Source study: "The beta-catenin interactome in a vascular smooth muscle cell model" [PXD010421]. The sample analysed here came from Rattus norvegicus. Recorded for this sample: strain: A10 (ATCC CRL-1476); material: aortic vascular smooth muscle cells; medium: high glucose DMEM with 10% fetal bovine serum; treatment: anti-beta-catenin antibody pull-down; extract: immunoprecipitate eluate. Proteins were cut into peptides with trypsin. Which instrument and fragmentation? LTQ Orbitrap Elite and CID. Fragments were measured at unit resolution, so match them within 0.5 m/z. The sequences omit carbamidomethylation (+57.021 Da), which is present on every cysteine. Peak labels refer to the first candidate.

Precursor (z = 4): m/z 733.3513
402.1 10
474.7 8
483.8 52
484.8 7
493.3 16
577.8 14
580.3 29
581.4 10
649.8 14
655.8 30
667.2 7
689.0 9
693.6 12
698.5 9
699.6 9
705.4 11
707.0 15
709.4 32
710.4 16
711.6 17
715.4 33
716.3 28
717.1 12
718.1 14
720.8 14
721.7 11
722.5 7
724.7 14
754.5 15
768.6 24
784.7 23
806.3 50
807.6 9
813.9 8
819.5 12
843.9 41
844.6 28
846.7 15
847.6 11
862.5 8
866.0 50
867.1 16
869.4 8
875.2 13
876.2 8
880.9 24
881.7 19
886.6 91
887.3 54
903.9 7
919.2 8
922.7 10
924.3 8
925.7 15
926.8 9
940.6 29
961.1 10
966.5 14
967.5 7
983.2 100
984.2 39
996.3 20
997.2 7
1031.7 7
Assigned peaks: y4 = 493.3 | y5 +S = 580.3 | y6 +E = 709.4 | y7 +C = 869.4 | y8 +P = 966.5 | y8^2 = 483.8 | y11^2 +ITD(ca) = 667.2 | y16^2 = 866.0 | y17^2 +L = 922.7 | y18^2 +F = 996.3 | b3 +CLQ = 402.1 | b6 +ILA = 699.6 | b9 +AGL = 940.6 | b19^2 = 983.2 | b20^2 +P = 1031.7 | y5 iso1 = 581.4 | y6 iso1 = 710.4 | y8 iso1 = 967.5
Proposed peptides:
1. CLQILAAGLFLPGSVGITDPCESGNFR and a calcium ion in place of two protons (+37.947 Da), position not fixed by the fragments, probability 40%